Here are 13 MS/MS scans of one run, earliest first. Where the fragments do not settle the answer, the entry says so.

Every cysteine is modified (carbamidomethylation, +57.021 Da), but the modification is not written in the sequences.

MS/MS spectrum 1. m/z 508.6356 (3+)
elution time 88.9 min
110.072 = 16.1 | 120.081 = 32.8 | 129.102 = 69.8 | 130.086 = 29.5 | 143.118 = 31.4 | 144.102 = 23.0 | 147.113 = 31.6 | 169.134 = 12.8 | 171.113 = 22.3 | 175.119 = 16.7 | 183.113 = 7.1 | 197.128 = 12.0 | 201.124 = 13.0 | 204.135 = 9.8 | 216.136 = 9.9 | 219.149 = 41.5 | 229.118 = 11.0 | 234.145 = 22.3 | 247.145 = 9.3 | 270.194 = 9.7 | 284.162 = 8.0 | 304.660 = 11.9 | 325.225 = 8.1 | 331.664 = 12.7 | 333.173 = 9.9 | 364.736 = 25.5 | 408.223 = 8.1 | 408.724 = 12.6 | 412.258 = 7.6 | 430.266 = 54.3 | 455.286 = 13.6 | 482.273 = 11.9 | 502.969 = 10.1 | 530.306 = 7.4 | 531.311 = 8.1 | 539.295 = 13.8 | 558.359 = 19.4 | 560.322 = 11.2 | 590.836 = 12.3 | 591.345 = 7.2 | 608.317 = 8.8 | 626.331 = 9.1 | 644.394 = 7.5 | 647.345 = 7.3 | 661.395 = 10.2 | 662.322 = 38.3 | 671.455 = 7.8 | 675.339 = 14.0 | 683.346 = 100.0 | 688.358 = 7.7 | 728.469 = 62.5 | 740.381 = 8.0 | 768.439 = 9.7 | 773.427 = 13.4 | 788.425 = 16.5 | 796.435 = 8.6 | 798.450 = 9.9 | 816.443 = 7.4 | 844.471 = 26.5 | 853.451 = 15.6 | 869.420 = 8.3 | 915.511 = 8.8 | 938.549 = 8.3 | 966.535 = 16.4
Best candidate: QIPE(+14.02)GSGIGIKPVSK
P(correct): 80%
Alternative assignments: other [20%]
Ion assignments: y1-H2O 129.102; y1-NH3 130.086; y1 147.113; y2-H2O 216.136; y2 234.145; PVS internal 284.162; KPV internal 325.225; y7^2 364.736; y4-H2O 412.258; y4 430.266; b11-NH3^2 539.295; y5 558.359; y6 671.455; b7 683.346; y7 728.469; b8 796.435; b9 853.451; b10 966.535

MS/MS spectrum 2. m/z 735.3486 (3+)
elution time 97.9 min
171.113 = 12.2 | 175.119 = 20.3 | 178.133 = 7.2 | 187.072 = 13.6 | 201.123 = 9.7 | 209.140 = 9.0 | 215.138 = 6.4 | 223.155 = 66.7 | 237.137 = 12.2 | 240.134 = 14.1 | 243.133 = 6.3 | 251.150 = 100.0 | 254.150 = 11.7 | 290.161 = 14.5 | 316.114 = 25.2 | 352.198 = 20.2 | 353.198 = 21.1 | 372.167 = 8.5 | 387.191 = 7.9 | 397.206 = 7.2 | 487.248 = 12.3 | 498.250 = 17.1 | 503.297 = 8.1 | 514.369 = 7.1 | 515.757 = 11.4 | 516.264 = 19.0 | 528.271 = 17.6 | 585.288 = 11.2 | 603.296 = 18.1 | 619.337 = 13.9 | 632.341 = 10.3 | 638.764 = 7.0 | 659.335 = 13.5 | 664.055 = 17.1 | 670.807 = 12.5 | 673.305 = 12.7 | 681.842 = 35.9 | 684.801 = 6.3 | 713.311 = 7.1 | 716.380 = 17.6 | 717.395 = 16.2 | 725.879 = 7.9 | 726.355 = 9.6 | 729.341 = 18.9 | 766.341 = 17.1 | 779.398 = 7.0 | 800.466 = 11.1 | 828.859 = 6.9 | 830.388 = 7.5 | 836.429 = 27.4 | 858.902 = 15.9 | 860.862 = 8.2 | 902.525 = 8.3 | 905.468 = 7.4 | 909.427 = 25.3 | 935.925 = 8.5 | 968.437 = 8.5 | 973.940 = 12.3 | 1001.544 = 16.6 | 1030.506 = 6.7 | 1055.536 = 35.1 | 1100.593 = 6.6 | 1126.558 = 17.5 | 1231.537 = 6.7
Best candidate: no reliable match

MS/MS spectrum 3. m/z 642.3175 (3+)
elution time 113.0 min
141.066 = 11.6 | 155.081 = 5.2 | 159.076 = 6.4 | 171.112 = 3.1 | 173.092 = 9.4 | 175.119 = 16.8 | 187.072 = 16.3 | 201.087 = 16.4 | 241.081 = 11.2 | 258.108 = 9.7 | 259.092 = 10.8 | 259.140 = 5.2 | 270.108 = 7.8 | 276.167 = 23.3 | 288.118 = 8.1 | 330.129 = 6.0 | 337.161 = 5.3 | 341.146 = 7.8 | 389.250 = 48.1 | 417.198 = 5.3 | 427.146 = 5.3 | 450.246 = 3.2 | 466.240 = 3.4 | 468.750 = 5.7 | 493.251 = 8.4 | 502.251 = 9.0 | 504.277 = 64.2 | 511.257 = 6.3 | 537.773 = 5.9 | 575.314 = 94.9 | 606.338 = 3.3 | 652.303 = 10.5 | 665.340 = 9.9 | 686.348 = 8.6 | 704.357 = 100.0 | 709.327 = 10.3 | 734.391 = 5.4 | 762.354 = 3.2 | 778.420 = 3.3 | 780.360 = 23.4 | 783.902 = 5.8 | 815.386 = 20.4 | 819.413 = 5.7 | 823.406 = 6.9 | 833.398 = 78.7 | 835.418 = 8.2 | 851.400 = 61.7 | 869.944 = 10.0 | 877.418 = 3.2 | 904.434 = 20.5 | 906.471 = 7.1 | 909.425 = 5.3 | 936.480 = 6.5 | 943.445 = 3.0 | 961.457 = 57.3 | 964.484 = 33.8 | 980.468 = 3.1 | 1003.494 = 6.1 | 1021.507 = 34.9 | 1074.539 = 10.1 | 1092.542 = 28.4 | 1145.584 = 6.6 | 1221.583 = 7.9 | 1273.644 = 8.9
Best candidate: FSM(+15.99)GLIADIQSP(+15.99)DLETR
P(correct): 30%
Alternative assignments: other [70%]
Ion assignments: y1 175.119; y2-NH3 259.140; y2 276.167; y7^2 417.198; y9^2 537.773; b6 665.340; y7-H2O 815.386; a8 823.406; y7 833.398; b8 851.400; a9 936.480; y8-H2O 943.445; y8 961.457; b9 964.484; y9 1074.539; b10 1092.542

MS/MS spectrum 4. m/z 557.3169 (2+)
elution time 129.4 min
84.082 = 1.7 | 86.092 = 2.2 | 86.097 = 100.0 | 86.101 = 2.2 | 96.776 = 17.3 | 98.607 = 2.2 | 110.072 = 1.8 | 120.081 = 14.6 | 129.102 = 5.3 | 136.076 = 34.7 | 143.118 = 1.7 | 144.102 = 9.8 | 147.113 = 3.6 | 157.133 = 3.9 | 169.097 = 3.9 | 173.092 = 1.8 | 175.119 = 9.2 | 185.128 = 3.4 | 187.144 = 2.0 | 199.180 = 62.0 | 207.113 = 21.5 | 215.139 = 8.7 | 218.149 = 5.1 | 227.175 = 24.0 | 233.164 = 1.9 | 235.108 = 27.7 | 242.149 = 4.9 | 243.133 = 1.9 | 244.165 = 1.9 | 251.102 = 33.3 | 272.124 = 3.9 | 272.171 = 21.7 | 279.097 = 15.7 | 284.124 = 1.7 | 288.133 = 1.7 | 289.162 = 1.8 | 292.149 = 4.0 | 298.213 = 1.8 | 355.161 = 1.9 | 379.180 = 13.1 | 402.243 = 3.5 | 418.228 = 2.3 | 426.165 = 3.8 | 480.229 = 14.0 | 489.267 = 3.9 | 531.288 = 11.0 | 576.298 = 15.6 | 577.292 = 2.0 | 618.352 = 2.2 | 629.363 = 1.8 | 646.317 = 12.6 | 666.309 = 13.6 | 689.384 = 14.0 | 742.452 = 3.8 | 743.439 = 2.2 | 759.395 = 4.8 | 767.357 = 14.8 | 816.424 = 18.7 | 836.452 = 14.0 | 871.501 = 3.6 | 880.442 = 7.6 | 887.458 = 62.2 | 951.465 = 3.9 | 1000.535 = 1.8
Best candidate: LIAGLDEINR
P(correct): 65%
Alternative assignments: LIAGIDEINR [30%]
These differ only by I and L, which have the same mass.
Ion assignments (best match): imm L/I 86.097; IA-CO internal 157.133; y1 175.119; IA internal 185.128; a2 199.180; EI-CO internal 215.139; b2 227.175; IAG internal 242.149; EI internal 243.133; y2 289.162; b3 298.213; y3 402.243; y4 531.288; y5 646.317; y6 759.395; y7 816.424; y8 887.458; y9 1000.535

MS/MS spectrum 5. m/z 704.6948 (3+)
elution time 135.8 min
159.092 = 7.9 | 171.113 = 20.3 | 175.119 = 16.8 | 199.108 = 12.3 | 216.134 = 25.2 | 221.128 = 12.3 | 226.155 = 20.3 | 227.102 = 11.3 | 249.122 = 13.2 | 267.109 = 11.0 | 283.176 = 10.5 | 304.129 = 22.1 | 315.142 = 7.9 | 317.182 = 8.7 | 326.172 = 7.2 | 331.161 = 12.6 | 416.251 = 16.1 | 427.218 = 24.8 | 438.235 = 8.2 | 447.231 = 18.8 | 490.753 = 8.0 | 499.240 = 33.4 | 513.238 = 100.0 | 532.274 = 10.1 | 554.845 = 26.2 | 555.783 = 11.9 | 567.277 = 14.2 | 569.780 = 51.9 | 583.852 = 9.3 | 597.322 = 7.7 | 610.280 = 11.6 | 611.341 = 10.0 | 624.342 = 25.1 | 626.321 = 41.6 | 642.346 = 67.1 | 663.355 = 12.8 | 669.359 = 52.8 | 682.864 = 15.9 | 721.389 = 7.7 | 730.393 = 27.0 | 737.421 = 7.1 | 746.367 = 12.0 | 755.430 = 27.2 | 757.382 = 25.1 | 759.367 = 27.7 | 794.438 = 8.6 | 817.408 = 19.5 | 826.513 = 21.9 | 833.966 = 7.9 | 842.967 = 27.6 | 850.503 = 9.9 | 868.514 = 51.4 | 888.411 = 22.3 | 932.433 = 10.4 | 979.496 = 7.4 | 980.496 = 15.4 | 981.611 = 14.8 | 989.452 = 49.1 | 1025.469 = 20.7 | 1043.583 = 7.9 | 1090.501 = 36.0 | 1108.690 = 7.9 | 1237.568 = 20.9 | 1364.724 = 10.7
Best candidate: KLGFSDSQ(+0.98)IGFLVGEDELR as its M+1 isotope
P(correct): 35%
Alternative assignments: other [65%]
Ion assignments: y1 175.119; y5^2 331.161; y4 532.274; y11^2 624.342; y7 817.408

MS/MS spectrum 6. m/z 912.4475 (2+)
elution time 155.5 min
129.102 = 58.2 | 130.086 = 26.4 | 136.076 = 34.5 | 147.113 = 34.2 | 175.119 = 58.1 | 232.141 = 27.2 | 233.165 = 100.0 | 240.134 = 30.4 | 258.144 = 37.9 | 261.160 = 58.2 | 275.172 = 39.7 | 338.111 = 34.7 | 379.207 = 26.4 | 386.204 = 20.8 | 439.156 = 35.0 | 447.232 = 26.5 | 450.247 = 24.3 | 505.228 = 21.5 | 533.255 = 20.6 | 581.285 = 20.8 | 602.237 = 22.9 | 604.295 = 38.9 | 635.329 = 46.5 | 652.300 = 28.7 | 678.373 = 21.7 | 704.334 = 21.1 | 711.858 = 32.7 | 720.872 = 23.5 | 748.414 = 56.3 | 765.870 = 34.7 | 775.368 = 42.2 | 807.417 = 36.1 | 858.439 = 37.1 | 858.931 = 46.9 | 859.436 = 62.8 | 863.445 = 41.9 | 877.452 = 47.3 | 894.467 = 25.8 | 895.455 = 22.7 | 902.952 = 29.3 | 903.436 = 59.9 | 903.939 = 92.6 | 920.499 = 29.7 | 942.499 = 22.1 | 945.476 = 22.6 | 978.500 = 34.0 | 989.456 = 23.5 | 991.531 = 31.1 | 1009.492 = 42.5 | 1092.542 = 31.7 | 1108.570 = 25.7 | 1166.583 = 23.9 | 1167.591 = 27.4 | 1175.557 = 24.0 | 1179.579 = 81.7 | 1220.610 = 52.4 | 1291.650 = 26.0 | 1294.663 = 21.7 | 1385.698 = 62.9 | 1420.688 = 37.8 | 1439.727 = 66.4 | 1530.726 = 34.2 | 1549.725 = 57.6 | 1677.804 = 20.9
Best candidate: MSKTSLTEAVAAADSQGR as its M+1 isotope
P(correct): 75%
Alternative assignments: other [25%]
Ion assignments: y1 175.119; y2 232.141; y4 447.232; y7 704.334; y8 775.368; precursor-H2O^2 902.952; precursor-NH3^2 903.436; precursor-NH3^2 M+1 903.939; y10 945.476; y12 1175.557

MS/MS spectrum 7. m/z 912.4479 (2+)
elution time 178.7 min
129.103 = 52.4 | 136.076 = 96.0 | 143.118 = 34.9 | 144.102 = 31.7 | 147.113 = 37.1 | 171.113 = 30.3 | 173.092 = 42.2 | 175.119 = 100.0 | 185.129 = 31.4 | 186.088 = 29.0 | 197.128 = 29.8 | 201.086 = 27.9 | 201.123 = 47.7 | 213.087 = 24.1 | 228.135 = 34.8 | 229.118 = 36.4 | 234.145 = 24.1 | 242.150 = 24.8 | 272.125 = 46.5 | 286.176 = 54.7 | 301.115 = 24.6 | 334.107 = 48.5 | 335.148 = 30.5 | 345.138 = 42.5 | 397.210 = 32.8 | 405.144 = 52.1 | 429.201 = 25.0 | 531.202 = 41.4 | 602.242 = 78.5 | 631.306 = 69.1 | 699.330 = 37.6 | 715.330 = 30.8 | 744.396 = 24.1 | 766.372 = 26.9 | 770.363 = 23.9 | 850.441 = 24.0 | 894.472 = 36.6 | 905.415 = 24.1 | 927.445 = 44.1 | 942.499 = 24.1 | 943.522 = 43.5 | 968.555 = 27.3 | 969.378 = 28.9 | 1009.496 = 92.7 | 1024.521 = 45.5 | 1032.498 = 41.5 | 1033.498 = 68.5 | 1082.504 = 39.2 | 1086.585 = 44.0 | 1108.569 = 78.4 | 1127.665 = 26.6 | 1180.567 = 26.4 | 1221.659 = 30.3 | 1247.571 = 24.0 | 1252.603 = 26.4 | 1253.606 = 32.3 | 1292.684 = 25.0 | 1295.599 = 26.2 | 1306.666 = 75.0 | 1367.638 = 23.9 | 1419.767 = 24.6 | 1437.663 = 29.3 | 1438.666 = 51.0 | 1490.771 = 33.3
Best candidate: (+42.01)-GM(+15.99)SALGYTLQLPTEER
P(correct): 40%
Alternative assignments: other [60%]
Ion assignments: imm Y 136.076; y1 175.119; ALG internal 242.150; b3 334.107; b4 405.144; y5 631.306; y6 744.396; y9 1086.585; y11 1306.666; y12 1419.767; y13 1490.771

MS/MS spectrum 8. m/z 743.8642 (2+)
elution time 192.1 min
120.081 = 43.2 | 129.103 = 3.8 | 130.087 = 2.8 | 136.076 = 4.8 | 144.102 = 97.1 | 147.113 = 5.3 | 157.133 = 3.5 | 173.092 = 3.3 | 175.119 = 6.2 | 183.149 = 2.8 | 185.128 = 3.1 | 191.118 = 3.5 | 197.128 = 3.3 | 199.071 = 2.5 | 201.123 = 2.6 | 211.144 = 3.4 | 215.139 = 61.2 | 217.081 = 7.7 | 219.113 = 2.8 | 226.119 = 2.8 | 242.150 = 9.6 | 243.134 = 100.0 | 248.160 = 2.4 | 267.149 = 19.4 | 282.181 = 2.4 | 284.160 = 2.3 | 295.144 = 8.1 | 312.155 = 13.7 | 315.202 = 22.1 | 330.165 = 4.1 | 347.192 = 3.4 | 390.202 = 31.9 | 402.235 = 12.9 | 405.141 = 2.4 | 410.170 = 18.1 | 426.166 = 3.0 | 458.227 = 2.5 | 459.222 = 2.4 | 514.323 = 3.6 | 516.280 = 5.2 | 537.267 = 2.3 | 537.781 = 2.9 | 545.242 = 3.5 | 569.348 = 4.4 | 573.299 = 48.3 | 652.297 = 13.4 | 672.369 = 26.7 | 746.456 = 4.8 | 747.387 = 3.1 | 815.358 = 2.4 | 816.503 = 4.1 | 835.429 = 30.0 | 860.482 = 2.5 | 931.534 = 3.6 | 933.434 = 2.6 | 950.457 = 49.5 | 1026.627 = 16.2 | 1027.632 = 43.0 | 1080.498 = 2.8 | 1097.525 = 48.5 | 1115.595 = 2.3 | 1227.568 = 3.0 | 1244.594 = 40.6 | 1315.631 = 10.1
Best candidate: (+42.01)-LAYFDYVGNSPAK
P(correct): 75%
Alternative assignments: other [25%]
Ion assignments: imm F 120.081; y1-H2O 129.103; y1-NH3 130.087; imm Y 136.076; y1 147.113; y2-NH3 201.123; y3 315.202; b3 390.202; y4 402.235; YFD internal 426.166; y5 516.280; b4 537.267; y6 573.299; b5 652.297; y7 672.369; b6 815.358; y8 835.429; y9-NH3 933.434; y9 950.457; y10-NH3 1080.498; y10 1097.525

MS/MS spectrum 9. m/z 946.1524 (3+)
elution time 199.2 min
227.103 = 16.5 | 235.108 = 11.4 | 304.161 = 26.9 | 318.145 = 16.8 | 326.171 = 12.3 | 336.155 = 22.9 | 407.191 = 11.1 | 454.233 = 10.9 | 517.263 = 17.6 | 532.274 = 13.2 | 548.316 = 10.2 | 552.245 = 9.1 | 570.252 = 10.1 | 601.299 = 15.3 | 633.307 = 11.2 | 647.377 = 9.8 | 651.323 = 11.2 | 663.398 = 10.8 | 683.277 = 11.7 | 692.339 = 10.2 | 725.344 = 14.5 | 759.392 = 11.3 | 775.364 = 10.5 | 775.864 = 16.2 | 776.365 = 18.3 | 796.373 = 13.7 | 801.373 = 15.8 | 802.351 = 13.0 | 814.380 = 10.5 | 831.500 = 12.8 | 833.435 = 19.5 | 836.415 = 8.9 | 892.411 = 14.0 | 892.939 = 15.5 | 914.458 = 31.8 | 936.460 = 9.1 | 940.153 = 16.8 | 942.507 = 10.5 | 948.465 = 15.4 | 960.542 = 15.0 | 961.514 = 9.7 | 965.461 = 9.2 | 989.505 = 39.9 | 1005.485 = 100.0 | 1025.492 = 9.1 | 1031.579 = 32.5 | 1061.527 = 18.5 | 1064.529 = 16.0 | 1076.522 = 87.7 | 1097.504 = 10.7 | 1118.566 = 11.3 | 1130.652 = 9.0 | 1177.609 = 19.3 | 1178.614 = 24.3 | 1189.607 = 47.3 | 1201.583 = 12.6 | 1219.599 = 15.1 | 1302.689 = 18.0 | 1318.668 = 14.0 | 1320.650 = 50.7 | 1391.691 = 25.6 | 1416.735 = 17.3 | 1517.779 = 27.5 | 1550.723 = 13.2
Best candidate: KQTGGDDVLFGTVTNGDVAEAIEAATKK as its M+1 isotope
P(correct): 90%
Mods: none
Chemical formula: C121H199N33O45
Calculated mass: 2834.4298 Da
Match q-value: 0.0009
Order not fixed by the main ion series: K1-V8, G16-D17, A21-I22, E23-K28
Ion assignments: b5-H2O 454.233; b6-NH3 570.252; b12-H2O^2 601.299; y6 647.377; b13-NH3^2 651.323; y15^2 759.392; b8 801.373; y8 831.500; b9 914.458; precursor-NH3^3 940.153; y9-H2O 942.507; y9 960.542; y19^2 961.514; y10 1031.579; b10 1061.527; b11 1118.566; y11 1130.652; b12-H2O 1201.583; b12 1219.599; y13 1302.689; b13 1318.668; y14 1416.735; y15 1517.779

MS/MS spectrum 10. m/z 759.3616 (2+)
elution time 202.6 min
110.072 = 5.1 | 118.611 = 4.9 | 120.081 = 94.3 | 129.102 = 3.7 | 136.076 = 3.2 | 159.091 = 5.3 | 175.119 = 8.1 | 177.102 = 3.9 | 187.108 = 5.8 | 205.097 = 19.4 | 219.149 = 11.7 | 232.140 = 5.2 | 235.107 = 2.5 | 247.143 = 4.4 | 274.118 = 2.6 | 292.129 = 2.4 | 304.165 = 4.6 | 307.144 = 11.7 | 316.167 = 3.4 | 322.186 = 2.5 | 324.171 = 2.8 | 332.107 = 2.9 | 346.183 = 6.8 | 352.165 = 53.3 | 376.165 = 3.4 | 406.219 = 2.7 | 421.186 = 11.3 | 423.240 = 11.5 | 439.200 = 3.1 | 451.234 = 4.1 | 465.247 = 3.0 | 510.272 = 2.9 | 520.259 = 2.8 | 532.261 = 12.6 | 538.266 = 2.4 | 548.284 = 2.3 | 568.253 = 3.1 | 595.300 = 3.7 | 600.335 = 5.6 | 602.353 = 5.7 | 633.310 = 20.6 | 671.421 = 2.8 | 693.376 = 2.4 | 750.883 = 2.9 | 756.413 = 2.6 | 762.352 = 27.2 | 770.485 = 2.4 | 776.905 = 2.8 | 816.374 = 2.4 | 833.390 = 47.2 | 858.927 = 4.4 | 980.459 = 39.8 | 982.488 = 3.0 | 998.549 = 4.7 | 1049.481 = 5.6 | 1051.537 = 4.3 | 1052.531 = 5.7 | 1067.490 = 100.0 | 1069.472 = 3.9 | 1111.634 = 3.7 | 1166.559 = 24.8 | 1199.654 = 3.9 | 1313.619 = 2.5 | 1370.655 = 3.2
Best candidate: unidentified

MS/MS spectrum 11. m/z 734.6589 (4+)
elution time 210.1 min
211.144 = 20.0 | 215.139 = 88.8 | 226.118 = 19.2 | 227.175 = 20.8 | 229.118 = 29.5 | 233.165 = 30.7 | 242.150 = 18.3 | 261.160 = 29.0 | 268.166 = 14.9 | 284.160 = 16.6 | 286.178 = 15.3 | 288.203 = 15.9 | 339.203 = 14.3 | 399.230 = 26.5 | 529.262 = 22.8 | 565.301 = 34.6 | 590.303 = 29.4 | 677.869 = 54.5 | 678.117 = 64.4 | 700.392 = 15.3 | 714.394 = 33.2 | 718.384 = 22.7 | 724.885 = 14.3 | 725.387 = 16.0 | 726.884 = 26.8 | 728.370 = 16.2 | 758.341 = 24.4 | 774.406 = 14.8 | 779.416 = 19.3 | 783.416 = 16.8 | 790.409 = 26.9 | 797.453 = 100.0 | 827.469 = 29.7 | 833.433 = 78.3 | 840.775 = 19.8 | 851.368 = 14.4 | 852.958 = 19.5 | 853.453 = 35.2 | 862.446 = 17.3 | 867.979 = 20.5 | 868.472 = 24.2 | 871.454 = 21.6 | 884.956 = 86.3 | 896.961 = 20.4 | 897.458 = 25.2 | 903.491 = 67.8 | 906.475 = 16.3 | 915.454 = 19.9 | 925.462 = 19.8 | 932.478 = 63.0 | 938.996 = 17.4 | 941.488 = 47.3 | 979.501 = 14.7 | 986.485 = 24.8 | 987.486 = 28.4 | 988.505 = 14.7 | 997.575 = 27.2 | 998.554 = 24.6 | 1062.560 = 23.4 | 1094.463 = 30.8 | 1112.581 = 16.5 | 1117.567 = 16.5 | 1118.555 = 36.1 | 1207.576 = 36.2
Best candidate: IIPIGAFVEILPGKEGM(+15.99)IHISQLSEAR as its M+1 isotope
P(correct): 40%
Alternative assignments: IIPIGAFVEILP(+15.99)GKEGMIHISQLSEAR as its M+1 isotope [35%]; other [25%]
Positional isomers that this scan does not fully resolve.
Ion assignments (best match): b2 227.175; IGA internal 242.150; PIG internal 268.166; PIGA internal 339.203; y16^3 590.303; y25^4 677.869; y25^4 M+1 678.117; y7 790.409; y23^3 833.433; y16-CH4SO^2 852.958; y16-CH4SO^2 M+1 853.453; y16^2 884.956; y8 903.491; y17-H2O^2 932.478; y17^2 941.488; y19^2 1062.560

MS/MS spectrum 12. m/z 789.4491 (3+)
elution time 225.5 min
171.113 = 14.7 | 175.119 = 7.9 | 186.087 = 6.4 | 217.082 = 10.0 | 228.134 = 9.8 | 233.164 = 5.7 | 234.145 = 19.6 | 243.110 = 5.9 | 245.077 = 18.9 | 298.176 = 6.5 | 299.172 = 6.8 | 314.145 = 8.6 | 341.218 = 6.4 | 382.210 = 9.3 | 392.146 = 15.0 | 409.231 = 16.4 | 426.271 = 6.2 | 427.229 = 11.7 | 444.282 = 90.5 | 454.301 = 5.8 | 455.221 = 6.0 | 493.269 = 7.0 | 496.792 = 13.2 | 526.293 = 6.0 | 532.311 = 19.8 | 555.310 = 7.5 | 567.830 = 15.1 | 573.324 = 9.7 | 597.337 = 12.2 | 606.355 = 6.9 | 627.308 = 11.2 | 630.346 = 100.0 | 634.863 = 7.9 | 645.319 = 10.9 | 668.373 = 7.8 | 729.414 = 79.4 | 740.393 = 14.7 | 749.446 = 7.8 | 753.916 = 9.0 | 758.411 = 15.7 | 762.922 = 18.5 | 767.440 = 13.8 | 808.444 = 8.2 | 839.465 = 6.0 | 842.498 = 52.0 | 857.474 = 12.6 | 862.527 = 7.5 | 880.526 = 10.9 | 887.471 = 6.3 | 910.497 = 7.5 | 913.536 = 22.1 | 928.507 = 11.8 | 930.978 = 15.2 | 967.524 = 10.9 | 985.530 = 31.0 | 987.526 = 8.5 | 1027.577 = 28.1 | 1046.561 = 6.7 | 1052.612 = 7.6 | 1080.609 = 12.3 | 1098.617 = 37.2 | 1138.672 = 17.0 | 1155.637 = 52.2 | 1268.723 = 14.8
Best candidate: not identified

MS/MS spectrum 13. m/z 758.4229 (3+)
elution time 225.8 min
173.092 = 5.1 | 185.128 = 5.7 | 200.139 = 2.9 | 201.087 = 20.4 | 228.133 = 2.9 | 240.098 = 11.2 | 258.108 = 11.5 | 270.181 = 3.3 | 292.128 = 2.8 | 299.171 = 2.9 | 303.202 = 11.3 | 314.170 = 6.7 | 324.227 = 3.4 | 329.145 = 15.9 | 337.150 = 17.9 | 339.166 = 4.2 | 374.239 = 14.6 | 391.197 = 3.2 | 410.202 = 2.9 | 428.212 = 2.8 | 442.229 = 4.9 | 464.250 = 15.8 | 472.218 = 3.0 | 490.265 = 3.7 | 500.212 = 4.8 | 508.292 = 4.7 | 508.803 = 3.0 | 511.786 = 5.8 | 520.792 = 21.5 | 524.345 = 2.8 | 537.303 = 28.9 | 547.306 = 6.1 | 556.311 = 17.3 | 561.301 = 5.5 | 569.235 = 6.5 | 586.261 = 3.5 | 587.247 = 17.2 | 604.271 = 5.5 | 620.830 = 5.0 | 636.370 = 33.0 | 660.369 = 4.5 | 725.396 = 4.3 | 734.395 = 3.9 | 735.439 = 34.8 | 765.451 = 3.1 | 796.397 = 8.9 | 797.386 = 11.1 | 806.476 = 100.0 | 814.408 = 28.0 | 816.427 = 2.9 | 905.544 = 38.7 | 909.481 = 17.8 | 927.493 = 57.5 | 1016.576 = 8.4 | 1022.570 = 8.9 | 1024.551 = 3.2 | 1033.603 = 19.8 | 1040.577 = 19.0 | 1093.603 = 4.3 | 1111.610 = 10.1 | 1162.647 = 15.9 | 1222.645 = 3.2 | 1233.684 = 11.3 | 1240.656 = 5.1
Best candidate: QP(+15.99)QFSPLILAEQVAVVYAGVK
P(correct): 45%
Alternative assignments: other [55%]
Ion assignments: AE-CO internal 173.092; LA internal 185.128; QV-CO internal 200.139; AE internal 201.087; QV internal 228.133; EQ-H2O internal 240.098; EQ internal 258.108; VAV internal 270.181; YAG internal 292.128; QVA internal 299.171; y3 303.202; LAE internal 314.170; PLI internal 324.227; AEQ internal 329.145; y4 374.239; VYAG internal 391.197; AEQV internal 428.212; LAEQ internal 442.229; b4-NH3 500.212; y5 537.303; b5-H2O 586.261; b5-NH3 587.247; b5 604.271; y6 636.370; y7 735.439; b7-H2O 796.397; b7-NH3 797.386; y8 806.476; b7 814.408; y9 905.544; b8-H2O 909.481; b8 927.493; y19^2 1016.576; b9-H2O 1022.570; y10 1033.603; b9 1040.577; b10-H2O 1093.603; b10 1111.610; y11 1162.647; b11-H2O 1222.645; y12 1233.684; b11 1240.656

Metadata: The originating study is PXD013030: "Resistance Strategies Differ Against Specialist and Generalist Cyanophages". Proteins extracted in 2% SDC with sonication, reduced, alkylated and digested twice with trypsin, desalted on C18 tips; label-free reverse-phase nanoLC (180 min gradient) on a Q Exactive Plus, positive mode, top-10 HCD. Conditions of this sample: organism: Synechococcus; treatment: cyanophage infection. Cleavage enzyme: trypsin. Fragmentation was carried out by HCD.